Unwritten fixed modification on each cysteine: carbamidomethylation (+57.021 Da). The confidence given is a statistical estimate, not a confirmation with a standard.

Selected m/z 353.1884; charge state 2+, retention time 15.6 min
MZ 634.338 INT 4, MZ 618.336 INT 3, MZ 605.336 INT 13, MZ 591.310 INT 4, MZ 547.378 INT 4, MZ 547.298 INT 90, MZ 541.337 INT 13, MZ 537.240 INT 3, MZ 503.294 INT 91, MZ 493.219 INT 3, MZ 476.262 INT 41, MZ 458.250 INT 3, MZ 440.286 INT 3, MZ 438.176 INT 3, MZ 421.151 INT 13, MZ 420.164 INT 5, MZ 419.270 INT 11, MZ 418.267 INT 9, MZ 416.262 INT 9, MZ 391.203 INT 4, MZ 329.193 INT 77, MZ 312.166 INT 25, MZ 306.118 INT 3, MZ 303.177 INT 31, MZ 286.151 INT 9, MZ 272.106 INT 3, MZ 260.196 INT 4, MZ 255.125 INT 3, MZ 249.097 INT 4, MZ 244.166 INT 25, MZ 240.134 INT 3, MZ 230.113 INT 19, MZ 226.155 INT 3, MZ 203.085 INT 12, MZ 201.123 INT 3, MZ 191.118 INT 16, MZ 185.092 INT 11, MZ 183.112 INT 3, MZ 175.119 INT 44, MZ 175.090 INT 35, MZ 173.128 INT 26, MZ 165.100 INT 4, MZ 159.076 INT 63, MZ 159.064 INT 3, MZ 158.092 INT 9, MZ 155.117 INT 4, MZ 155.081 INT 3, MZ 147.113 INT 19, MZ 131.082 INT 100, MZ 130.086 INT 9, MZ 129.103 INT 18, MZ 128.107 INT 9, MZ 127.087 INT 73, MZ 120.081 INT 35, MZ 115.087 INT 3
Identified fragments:
mz,ion
120.081,F immonium
127.087,PG-CO internal
131.082,a2
155.081,PG internal
158.092,y1-NH3
159.076,b2
175.119,y1
230.113,b3
312.166,y3-NH3
329.193,y3
458.250,y4-H2O
476.262,y4
547.298,y5
618.336,y6
Rank 1: SAAFPGR
Confidence: 0.95
Molecular formula: C31H48N10O9; Calculated monoisotopic mass: 704.3606 Da; Mass error: +2.4 ppm; Matched intensity: 56%; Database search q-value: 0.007; Protein match: Keratin, type II cytoskeletal 7 (KRT86, A0A8I3PV96); Location: 14-20; Taxon: Canis lupus; Neutral mass: 704.362 Da; Residues the ladder does not order: P5-G6

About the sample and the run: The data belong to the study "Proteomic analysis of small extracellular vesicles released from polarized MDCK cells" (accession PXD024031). Organism(s): Canis lupus familiaris. Serum-free media cleared by stepwise centrifugation and 0.22 µm filtration; sEVs pelleted by ultracentrifugation (P100); TCA precipitation; DTT/iodoacetic acid; trypsin; SCX and C18 tip cleanup; EASY-nLC 1200 with Q Exactive Plus, data-dependent MS/MS. Recorded for this sample: strain: MDCK; material: small extracellular vesicles (100,000 g pellet) from conditioned medium; medium: culture medium without fetal bovine serum. Digestion was done with trypsin.